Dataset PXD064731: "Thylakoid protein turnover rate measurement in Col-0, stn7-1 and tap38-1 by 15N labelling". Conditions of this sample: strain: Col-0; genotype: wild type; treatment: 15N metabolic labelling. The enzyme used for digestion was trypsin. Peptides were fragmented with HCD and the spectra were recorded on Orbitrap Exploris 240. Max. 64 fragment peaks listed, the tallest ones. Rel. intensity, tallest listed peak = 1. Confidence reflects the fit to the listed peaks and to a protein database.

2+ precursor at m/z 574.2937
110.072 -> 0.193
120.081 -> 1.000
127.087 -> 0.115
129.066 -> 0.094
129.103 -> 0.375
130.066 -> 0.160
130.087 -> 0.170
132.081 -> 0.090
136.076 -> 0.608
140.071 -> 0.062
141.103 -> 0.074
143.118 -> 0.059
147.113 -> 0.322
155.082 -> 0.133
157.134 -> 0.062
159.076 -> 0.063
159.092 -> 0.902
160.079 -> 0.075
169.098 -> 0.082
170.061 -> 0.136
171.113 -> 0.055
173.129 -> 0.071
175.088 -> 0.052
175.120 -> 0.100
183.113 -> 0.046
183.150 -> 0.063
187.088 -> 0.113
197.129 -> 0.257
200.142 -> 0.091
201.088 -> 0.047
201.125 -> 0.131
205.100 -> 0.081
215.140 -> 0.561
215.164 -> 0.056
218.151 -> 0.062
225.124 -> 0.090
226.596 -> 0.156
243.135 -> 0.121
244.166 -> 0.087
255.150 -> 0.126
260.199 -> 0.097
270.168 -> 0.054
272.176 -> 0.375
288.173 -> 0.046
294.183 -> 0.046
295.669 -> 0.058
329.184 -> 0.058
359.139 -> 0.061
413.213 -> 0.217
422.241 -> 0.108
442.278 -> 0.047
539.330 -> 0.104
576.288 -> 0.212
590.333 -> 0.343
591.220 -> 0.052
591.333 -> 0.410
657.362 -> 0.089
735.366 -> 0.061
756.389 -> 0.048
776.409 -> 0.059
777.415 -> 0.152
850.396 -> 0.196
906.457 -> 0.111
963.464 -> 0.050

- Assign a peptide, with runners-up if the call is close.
  #1 EIEWPAFQK (probable)

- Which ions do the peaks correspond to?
  imm(F) at 120.081 | imm(W) at 159.092 | a2 at 215.140 | y1-H2O at 129.103 | y5 at 590.333 | y1 at 147.113 | y1-NH3 at 130.087 | b2 at 243.135 | y3 at 422.241 | b2-H2O at 225.124 | y6 at 776.409 | y5^2 at 295.669